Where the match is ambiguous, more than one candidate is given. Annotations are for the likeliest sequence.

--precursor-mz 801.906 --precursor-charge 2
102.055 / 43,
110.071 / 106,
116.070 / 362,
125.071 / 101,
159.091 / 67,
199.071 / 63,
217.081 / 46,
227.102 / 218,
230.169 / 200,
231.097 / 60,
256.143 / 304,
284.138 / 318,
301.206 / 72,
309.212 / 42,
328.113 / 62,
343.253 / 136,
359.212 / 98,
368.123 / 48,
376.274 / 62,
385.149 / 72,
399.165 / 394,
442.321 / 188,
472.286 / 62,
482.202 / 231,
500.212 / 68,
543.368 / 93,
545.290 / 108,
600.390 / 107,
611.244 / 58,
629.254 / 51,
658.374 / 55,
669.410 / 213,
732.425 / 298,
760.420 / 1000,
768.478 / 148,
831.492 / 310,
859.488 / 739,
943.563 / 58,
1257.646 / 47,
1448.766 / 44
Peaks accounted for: 116.070 [y(1)] | 343.253 [b(1)] | 442.321 [b(2)] | 543.368 [b(3)] | 600.390 [b(4)] | 760.420 [b(5)] | 859.488 [b(6)] | 1257.646 [b(9)] | 227.102 [y(2)-H2O] | 629.254 [y(5)-H2O] | 732.425 [a(5)] | 831.492 [a(6)] | 199.071 [internal-DT-H2O] | 217.081 [internal-DT] | 231.097 [internal-TE] | 256.143 [internal-PW-CO] | 284.138 [internal-PW] | 399.165 [internal-PWD] | 500.212 [internal-PWDT] | 102.055 [imm(E)] | 159.091 [imm(W)] | 230.169 [cleaved tag]
Plausible peptides: {"[TMT6plex]-LVTGC[Carbamidomethyl]VPWDTEP": 0.99}
Calculated monoisotopic mass: 1601.7962 Da | Explained intensity: 76% | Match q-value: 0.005 | Species: Nematostella vectensis | Precursor neutral mass: 1601.797 Da | Order not fixed by the main ion series: P7-D9, T10-E11

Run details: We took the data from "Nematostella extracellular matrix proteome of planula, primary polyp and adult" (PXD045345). Sample species: Nematostella vectensis. Sample conditions: material: decellularized mesoglea (extracellular matrix). Peptides were produced with trypsin as the protease. Spectra were acquired on Q Exactive.